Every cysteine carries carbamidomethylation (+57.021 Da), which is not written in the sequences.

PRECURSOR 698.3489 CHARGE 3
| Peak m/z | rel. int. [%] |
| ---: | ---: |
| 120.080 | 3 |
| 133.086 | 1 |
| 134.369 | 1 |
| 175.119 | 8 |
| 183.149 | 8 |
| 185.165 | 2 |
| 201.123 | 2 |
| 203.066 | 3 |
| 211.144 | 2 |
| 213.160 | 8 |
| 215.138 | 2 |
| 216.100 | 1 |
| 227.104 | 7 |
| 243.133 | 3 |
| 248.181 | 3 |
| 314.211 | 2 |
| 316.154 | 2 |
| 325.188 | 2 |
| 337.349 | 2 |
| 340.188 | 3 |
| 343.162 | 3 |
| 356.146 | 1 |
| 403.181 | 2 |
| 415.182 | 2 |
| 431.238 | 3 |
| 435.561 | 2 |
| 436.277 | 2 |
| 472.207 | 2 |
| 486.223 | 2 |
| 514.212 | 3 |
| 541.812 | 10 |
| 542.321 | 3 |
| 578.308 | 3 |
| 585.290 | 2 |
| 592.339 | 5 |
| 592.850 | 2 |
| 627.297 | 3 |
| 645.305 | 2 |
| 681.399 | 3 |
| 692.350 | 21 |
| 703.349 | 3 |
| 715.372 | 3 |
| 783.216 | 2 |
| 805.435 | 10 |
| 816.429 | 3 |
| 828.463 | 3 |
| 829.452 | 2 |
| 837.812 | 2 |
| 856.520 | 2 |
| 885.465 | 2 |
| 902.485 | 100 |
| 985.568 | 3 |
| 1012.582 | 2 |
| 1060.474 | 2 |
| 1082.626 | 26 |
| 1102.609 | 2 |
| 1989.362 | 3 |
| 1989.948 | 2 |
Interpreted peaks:
ion	m/z
y1	175.119
y4	431.238
y5	578.308
y6	692.350
y7	805.435
y8	902.485
y10	1102.609
b2	203.066
b3	316.154
b4	403.181
b6	645.305
y8-NH3	885.465
b5-H2O	514.212
b6-H2O	627.297
b10-H2O	1060.474
LP-CO internal	183.149
IS internal	201.123
LP internal	211.144
EL-CO internal	215.138
TN internal	216.100
EL internal	243.133
PIN internal	325.188
imm F	120.080
Proposed sequence: SDISELMTNSLPINFANAR, confident
Calculated mass: 2092.0259 Da | Mass error: -0.5 ppm | Share of listed intensity explained: 61% | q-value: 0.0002 | Protein's organism: Trichoplusia ni | Order not shown by the fragments: S1-D2, E5-L6, M7-N9, S10-L11, A16-A18

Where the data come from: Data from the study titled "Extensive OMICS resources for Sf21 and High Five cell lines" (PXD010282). The study's record names Spodoptera frugiperda and Trichoplusia ni. The protease used was trypsin. Peaks come from MaxQuant's processed lists, in which most multiply charged fragments are given as 1+.